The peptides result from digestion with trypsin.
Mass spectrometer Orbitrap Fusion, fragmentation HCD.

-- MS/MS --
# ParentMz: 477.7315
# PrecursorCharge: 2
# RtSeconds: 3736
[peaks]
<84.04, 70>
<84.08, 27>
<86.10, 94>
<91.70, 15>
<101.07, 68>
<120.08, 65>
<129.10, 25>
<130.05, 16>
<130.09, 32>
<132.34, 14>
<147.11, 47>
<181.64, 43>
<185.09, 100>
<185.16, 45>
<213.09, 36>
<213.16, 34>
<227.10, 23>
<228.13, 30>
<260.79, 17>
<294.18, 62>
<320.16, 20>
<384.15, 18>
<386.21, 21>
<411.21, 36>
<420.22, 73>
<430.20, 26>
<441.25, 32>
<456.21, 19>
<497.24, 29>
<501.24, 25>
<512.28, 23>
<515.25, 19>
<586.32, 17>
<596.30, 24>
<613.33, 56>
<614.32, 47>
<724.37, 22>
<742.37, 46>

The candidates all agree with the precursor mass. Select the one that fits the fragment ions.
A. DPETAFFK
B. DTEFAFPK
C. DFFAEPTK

Candidate A, DPETAFFK. Count of matched b and y ions: 8 for A, 2 for B and 2 for C.

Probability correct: 0.99
Ion assignments: y1 (147.11), y2 (294.18), y3 (441.25), y4 (512.28), y5 (613.33), y6 (742.37), y7^2 (420.22), b2 (213.09), y1-18 (129.10), y1-17 (130.09), y6-18 (724.37), y7-18^2 (411.21), a2 (185.09), internal PE (227.10), internal TAF (320.16), imm. E-18 (84.04), imm. K-17 (84.08), imm. F (120.08)